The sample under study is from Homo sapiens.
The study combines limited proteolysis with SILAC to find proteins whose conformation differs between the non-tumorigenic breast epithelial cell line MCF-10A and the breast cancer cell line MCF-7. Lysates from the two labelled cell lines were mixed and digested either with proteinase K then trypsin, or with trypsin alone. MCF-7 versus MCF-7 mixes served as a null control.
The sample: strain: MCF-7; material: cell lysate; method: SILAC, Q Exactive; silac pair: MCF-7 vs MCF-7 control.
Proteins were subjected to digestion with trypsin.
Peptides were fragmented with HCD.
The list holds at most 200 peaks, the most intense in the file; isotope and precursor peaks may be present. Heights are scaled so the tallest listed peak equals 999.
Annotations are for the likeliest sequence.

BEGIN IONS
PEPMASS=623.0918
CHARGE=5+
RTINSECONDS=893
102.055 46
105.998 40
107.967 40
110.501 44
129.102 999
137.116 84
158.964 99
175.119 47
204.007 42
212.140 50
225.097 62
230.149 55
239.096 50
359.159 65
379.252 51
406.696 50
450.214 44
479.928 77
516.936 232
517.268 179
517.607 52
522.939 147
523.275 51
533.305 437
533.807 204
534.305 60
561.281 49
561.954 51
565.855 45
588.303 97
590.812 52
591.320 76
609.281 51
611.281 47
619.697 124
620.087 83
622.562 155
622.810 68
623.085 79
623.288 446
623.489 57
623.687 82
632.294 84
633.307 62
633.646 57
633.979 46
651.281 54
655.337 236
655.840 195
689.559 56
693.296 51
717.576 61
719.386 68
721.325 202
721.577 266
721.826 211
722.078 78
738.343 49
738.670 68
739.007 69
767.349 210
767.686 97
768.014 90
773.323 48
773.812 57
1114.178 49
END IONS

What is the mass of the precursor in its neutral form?
Take the m/z, subtract 1.00728, multiply what remains by 5, and you get 3110.423 Da.

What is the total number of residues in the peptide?
26 residues in total.

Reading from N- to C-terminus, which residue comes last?
It is arginine (R).

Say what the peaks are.
mz,ion
175.119,y1
533.305,y8^2+
590.812,y9^2+
655.337,y10^2+
719.386,y11^2+
479.928,y11^3+
522.939,y12^3+
561.281,y13^3+
633.307,y15^3+
738.343,y18^3+
767.349,y19^3+
230.149,b2
588.303,b5
406.696,b7^2+
450.214,b8^2+
651.281,b12^2+
773.323,b14^2+
212.140,b2-18
102.055,immonium E
523.275,y12^3+ isotope
533.807,y8^2+ isotope
534.305,y8^2+ 2nd isotope
633.646,y15^3+ isotope
633.979,y15^3+ 2nd isotope
655.840,y10^2+ isotope
767.686,y19^3+ isotope
768.014,y19^3+ 2nd isotope

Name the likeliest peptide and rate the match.
1) TKKDDSHSAEDSEDEKEDHKNVRQQR (0.99)

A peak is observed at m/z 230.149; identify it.
Ion: b2. m/z: 230.149. Corresponds to the first 2 residues (TK), charge 1+.